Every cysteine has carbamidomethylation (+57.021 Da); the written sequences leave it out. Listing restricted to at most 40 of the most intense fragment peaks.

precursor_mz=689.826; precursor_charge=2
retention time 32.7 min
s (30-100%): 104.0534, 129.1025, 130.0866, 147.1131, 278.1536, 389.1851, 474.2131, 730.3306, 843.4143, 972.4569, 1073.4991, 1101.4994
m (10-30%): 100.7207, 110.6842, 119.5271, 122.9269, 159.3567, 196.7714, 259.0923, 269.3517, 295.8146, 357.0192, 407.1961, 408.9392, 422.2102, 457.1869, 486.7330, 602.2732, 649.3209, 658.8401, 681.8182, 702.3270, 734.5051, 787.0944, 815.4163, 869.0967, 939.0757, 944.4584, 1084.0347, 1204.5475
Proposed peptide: RAMDQQLEEMK (0.99)
Modified residues: none
Elemental formula: C55H95N17O20S2
Calculated mass: 1377.6381 Da
Matched intensity: 79%
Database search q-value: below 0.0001
Source protein: Myosin-9 (LOC127357124, A0A8C4IEE6)
Location: 1536-1546
Measured neutral mass: 1377.637 Da
Peak assignments:
* 104.0534 = imm. M
* 129.1025 = y_1-H2O
* 130.0866 = y_1-NH3
* 147.1131 = y_1
* 259.0923 = int(EE)
* 278.1536 = y_2
* 389.1851 = y_3-H2O
* 407.1961 = y_3
* 422.2102 = b_7 2+
* 457.1869 = b_4-NH3
* 474.2131 = b_4
* 486.7330 = b_8 2+
* 602.2732 = b_5
* 649.3209 = y_5
* 730.3306 = b_6
* 815.4163 = a_7
* 843.4143 = b_7
* 944.4584 = a_8
* 972.4569 = b_8
* 1073.4991 = a_9
* 1101.4994 = b_9

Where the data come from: The sample derives from Dicentrarchus labrax. Experimental condition: material: liver; time: 85 days of feeding. The proteins underwent trypsin digestion. The instrument in this experiment was Q Exactive.